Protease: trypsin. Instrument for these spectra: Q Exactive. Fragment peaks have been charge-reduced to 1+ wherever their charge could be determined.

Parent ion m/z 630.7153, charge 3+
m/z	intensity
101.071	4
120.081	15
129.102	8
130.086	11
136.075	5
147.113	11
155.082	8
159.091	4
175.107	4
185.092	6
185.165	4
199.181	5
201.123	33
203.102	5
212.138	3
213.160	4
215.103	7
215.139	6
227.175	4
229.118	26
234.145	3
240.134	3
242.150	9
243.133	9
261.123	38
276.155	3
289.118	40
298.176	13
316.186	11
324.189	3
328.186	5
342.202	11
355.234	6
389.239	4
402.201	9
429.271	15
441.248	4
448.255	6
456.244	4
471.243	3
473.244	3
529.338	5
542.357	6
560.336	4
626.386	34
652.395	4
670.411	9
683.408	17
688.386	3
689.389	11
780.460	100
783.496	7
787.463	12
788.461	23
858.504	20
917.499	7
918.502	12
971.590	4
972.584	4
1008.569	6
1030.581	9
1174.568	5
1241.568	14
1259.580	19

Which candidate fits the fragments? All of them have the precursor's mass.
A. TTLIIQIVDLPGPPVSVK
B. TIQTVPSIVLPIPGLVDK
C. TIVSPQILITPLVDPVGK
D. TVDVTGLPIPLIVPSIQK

A
Tally of matched b and y ions: 12 for A, 2 for B, 2 for C and 2 for D.

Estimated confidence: 0.99
Peak annotations:
780.460 y8
626.386 y6
683.408 y7
429.271 b4
298.176 b3-H2O
147.113 y1
316.186 b3
130.086 y1-NH3
670.411 b6
129.102 y1-H2O
783.496 b7
1008.569 y10
355.234 internal IIQ
185.092 b2-H2O
448.255 internal PGPPV
542.357 b5
529.338 y5
328.186 internal IVD
203.102 b2
456.244 internal QIVD
652.395 b6-H2O
175.107 a2
101.071 immonium Q